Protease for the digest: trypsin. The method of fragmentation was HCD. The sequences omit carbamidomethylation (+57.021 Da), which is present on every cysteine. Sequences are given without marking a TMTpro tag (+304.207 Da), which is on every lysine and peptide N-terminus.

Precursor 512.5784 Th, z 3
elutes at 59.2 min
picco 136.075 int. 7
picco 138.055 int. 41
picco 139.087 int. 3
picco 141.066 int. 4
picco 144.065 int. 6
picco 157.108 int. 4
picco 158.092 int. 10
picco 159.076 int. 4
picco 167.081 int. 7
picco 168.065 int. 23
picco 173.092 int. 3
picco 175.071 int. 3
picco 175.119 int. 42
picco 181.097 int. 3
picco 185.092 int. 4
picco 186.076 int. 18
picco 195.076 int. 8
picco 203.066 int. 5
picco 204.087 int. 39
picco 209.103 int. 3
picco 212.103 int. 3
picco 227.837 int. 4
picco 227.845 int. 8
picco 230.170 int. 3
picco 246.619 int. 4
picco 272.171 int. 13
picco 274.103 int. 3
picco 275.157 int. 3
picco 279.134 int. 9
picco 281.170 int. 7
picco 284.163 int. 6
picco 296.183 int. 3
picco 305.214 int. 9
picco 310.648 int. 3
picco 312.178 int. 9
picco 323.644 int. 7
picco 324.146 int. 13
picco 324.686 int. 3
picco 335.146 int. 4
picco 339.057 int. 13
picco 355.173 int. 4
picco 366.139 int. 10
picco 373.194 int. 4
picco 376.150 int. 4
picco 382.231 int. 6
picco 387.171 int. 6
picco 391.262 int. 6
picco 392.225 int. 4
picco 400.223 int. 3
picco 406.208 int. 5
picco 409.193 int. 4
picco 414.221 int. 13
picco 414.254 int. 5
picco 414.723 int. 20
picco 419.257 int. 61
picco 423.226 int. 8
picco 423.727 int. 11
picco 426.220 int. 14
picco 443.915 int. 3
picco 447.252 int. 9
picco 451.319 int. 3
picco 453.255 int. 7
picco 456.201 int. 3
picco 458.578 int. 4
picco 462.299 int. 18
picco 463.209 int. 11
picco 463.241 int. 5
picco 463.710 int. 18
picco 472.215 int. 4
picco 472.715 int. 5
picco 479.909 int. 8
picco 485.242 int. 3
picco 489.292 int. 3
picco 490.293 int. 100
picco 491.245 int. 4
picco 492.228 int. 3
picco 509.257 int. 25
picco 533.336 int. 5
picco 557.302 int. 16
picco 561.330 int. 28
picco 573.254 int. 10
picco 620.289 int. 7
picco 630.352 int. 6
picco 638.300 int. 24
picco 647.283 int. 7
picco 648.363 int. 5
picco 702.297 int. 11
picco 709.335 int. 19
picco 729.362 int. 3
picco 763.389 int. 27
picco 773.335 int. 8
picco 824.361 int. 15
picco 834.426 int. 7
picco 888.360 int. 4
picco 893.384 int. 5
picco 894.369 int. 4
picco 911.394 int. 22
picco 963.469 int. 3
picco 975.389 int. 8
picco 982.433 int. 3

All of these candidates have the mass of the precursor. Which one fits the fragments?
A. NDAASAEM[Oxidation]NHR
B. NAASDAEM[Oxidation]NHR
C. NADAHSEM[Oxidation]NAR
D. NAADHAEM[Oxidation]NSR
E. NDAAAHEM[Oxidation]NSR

NAASDAEM[Oxidation]NHR, candidate B. How many b and y ions does each candidate match? 11 for A, 16 for B, 3 for C, 5 for D and 2 for E.

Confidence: 99%
Matched peaks: 175.119: y1; 312.178: y2; 426.220: y3; 573.254: y4; 702.297: y5; 773.335: y6; 387.171: y6++; 888.360: y7; 975.389: y8; 419.257: b1; 490.293: b2; 561.330: b3; 648.363: b4; 763.389: b5; 834.426: b6; 963.469: b7; 157.108: y1-H2O; 158.092: y1-NH3; 409.193: y3-NH3; 509.257: y4-CH4SO; 638.300: y5-CH4SO; 709.335: y6-CH4SO; 355.173: y6-CH4SO++; 824.361: y7-CH4SO; 911.394: y8-CH4SO; 982.433: y9-CH4SO; 630.352: b4-H2O; 391.262: a1; 462.299: a2; 533.336: a3; 491.245: prec-CH4SO+++; 274.103: int. ASD; 305.214: whole tag